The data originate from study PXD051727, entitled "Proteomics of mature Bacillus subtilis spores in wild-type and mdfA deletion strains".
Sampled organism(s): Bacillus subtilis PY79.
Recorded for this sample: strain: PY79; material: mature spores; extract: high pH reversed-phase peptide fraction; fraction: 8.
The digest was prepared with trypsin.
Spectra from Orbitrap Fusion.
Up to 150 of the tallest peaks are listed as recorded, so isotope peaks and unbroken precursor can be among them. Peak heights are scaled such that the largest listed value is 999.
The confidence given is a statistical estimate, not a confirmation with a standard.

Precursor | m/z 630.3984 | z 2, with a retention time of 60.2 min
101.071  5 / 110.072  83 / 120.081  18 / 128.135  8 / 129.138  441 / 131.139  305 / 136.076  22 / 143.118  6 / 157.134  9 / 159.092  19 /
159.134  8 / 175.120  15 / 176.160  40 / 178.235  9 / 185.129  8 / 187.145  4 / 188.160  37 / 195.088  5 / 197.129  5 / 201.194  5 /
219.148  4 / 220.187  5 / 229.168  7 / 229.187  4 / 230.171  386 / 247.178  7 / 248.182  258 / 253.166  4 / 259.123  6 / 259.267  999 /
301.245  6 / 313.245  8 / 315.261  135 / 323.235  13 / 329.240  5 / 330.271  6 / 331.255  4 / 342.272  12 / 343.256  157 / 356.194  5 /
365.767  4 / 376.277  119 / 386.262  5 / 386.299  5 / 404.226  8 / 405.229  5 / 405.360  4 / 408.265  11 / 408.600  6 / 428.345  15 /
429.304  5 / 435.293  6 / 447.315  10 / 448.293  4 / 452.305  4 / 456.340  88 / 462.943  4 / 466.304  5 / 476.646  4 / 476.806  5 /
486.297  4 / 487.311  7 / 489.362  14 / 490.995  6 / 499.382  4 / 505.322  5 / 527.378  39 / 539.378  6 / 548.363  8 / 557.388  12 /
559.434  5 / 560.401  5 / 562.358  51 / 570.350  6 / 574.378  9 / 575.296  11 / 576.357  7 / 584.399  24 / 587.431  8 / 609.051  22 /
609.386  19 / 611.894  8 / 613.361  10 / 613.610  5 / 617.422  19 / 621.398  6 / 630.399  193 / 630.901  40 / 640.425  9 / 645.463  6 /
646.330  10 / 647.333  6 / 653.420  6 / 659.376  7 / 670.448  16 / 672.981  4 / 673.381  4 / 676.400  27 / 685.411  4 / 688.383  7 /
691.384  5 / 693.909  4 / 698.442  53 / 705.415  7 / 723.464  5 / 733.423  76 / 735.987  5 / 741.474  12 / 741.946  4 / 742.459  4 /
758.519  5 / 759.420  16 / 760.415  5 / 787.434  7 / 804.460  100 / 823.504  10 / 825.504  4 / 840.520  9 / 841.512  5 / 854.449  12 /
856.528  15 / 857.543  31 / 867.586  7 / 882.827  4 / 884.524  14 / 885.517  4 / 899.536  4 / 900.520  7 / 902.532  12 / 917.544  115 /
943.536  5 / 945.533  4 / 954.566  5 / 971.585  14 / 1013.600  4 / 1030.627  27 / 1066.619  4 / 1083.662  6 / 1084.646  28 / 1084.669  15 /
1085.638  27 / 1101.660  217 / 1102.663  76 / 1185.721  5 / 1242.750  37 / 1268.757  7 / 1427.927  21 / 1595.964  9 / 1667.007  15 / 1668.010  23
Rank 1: [TMT6plex]-IIAGNWK[TMT6plex]
Confidence: 99%
Modifications: a TMT 6/10/11-plex tag on the N-terminus and a TMT 6/10/11-plex tag on K7 | Error: +1.5 ppm | Share of listed intensity explained: 48% | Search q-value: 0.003 | Precursor neutral mass: 1258.782 Da | Specificity: one end was not made by the enzyme | Order taken from the database: none
Explained peaks:
129.14 → tag reporter
230.17 → cleaved tag
131.14 → tag reporter
630.40 → parent 2+
343.26 → b(1)
315.26 → a(1)
376.28 → y(1)
917.54 → y(6)
804.46 → y(5)
456.34 → b(2)
733.42 → y(4)
698.44 → b(5)
562.36 → y(2)
630.90 → parent 2+ 13C
527.38 → b(3)
676.40 → y(3)
584.40 → b(4)
159.09 → W immonium
670.45 → a(5)
856.53 → a(6)
428.35 → a(2)
884.52 → b(6)
128.14 → tag reporter
787.43 → y(5)-NH3
659.38 → y(3)-NH3
900.52 → y(6)-NH3
621.40 → parent-H2O 2+
356.19 → internal IAGN
499.38 → a(3)